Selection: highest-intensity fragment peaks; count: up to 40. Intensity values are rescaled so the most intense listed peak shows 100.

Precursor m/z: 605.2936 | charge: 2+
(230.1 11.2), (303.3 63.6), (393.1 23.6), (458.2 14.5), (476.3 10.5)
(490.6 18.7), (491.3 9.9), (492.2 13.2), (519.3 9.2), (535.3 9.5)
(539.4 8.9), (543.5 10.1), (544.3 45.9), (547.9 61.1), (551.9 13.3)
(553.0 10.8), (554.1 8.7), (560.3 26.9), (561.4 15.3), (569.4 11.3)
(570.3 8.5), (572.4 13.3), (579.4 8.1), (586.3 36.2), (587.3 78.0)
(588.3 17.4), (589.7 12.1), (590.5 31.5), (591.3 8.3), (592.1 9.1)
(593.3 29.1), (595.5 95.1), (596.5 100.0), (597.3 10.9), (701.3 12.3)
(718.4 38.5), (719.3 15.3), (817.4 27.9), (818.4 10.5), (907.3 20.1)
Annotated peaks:
- y2 +KR, 303.3
- y4 +TD, 519.3
- y5 +A, 590.5
- y6 +Q, 718.4
- y7 +V, 817.4
- y9++ +NY, 547.9
- b2 +DN, 230.1
- b3 +Y, 393.1
- b4 +V, 492.2
- b8, 907.3
- y6-NH3, 701.3
- p-H2O++, 596.5
- y5 13C, 591.3
- y6 13C, 719.3
- y7 13C, 818.4
Suggested sequence: DNYVQATDKR (prob. 99%)
Calculated monoisotopic mass: 1208.5786 Da; Cleavages seen: 7 of 9; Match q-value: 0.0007; Neutral mass: 1208.573 Da

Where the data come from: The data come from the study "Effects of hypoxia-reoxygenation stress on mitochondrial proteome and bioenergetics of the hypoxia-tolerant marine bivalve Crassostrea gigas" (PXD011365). Sample species: Magallana gigas. Recorded for this sample: material: gill mitochondria; extract: phosphoprotein-enriched mitochondrial proteins. Proteins were cut into peptides with trypsin. Low-resolution MS/MS; allow 0.5 m/z on fragment masses.